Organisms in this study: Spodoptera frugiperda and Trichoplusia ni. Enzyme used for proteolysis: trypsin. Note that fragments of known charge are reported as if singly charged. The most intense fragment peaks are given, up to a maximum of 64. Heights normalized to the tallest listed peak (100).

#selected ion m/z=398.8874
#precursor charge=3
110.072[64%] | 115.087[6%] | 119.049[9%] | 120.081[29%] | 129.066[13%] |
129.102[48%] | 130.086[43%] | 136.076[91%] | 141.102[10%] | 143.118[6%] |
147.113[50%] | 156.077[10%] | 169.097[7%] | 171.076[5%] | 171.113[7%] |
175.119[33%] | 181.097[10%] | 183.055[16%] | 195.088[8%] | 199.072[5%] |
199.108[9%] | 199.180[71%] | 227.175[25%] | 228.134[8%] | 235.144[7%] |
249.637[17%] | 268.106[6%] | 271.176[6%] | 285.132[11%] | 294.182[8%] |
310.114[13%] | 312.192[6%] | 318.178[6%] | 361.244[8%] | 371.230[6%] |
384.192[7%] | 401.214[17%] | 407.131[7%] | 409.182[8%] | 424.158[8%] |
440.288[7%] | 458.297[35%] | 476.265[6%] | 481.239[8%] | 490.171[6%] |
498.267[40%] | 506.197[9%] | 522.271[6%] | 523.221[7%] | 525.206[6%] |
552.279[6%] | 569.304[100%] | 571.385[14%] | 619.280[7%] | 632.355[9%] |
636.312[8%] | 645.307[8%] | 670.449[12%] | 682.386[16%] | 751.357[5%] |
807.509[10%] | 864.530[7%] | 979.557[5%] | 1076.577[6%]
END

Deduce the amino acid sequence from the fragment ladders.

The precursor at m/z 398.8874, charge 3+, has a neutral mass of 1193.640 Da.

Take water plus a proton (19.018) as the start and read the y series from the C-terminus:
y1 147.113: +128.095 = K
y3 361.244: +214.131 = a gap consistent with L/I + T
y4 458.297: +97.053 = P
y5 571.385: +113.088 = L/I
y6 670.449: +99.064 = V
y7 807.509: +137.060 = H
y8 864.530: +57.021 = G
y9 979.557: +115.027 = D
Taking the last y ion from MH+ leaves 215.09 = a gap consistent with N + T, or Q + S

Sequence with mass gaps: <gap 215.09>DGHVLP<gap 214.131>K. I and L are not distinguished.

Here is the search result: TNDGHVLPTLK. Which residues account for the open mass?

215.09 Da is TN, whose residues add up to 215.091.
214.131 Da is TL, whose residues add up to 214.132.
Its calculated mass is 1193.640 Da, and the precursor gives 1193.640.

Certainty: 0.99
Peak labels: 110.072 -> imm(H), 129.102 -> y1-H2O, 130.086 -> y1-NH3, 147.113 -> y1, 199.072 -> b2-NH3, 294.182 -> internal LPT-H2O, 310.114 -> internal DGH, 312.192 -> internal LPT, 361.244 -> y3, 409.182 -> internal DGHV, 424.158 -> internal NDGH, 440.288 -> y4-H2O, 458.297 -> y4, 525.206 -> b5, 571.385 -> y5, 670.449 -> y6, 807.509 -> y7, 864.530 -> y8, 979.557 -> y9, 1076.577 -> y10-NH3